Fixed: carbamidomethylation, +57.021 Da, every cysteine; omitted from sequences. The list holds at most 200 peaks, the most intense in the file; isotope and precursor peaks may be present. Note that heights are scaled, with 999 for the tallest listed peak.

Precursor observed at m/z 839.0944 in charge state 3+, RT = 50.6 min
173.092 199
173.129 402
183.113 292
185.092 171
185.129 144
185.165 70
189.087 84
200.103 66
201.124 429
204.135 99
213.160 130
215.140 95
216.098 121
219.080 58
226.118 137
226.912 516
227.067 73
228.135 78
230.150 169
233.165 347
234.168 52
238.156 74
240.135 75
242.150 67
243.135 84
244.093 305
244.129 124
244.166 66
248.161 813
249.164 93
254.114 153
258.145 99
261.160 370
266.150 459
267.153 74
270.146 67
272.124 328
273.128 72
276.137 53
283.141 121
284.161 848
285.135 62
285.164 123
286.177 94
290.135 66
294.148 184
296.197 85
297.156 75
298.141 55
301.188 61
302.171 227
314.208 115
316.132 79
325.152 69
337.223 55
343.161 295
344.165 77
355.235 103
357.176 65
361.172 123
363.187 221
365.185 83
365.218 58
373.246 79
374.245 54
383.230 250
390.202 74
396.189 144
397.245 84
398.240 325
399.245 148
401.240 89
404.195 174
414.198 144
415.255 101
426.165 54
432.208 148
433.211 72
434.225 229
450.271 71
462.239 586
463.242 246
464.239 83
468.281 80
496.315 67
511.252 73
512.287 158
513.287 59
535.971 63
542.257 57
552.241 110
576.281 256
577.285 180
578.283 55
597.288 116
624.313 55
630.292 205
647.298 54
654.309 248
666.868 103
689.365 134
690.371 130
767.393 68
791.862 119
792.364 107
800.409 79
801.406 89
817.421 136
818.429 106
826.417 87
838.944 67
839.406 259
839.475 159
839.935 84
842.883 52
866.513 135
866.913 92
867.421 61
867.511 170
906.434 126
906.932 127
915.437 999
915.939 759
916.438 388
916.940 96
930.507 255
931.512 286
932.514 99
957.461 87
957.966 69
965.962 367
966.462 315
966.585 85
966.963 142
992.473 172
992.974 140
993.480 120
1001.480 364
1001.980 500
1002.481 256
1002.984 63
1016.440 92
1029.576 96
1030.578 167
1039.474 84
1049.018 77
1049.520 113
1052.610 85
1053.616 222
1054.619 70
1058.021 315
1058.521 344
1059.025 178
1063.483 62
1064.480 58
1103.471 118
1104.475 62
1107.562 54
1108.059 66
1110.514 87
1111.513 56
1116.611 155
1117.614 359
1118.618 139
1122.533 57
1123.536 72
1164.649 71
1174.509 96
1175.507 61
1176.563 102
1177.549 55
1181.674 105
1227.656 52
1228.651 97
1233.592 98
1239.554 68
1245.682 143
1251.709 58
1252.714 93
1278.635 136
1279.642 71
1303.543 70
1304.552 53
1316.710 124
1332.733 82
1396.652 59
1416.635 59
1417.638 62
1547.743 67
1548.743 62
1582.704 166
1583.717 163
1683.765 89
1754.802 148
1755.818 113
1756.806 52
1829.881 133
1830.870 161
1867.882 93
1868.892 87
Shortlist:
1. VTTVLATPGQGPDRPQ(deam)EIGYADTK - 0.80
2. VTTVLATPGQ(deam)GPDRPQEIGYADTK - 0.15
Localization is not certain.
Neutral mass: 2514.261 Da
Explained peaks, taking the likeliest candidate: 915.437 -> y17++, 284.161 -> b3-H2O, 248.161 -> y2, 915.939 -> y17++ isotope, 1001.980 -> y19++ isotope, 201.124 -> b2, 173.129 -> a2, 916.438 -> y17++ 2nd isotope, 965.962 -> y18++, 1001.480 -> y19++, 1058.521 -> y20++ isotope, 966.462 -> y18++ isotope, 1058.021 -> y20++, 183.113 -> b2-H2O, 1002.481 -> y19++ 2nd isotope, 383.230 -> b4-H2O, 654.309 -> y6, 434.225 -> y4, 302.171 -> b3, 363.187 -> y3, 173.092 -> y3-H2O++, 1059.025 -> y20++ 2nd isotope, 992.473 -> y19-H2O++, 230.150 -> y2-H2O, 1830.870 -> y17 isotope, 966.963 -> y18++ 2nd isotope, 992.974 -> y19-H2O++ isotope, 1278.635 -> y11, 1829.881 -> y17, 906.932 -> y17-H2O++ isotope, 906.434 -> y17-H2O++, 285.164 -> b3-H2O isotope, 283.141 -> int PGQ, 993.480 -> y19-H2O++ 2nd isotope, 597.288 -> y5, 314.208 -> int TVL, 1049.520 -> y20-H2O++ isotope, 552.241 -> int PGQGPD, 1176.563 -> b23-NH3++, 415.255 -> int TTVL, 916.940 -> y17++ 3rd isotope, 286.177 -> int LAT, 249.164 -> y2 isotope, 866.913 -> y16++, 401.240 -> b4, 296.197 -> int TVL-H2O, 373.246 -> a4, 1049.018 -> y20-H2O++, 1123.536 -> y10 isotope, 1279.642 -> y11 isotope, 767.393 -> y7, 496.315 -> b5-H2O, 1547.743 -> y14, 270.146 -> int ATP, 1108.059 -> y21++ isotope, 1002.984 -> y19++ 3rd isotope, 1548.743 -> y14 isotope, 867.421 -> y16++ isotope, 1122.533 -> y10, 1107.562 -> y21++

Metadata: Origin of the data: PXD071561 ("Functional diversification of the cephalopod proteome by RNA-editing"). The material is from Doryteuthis pealeii. The digestion used trypsin. Acquisition details: instrument Orbitrap Exploris 480, fragmentation HCD.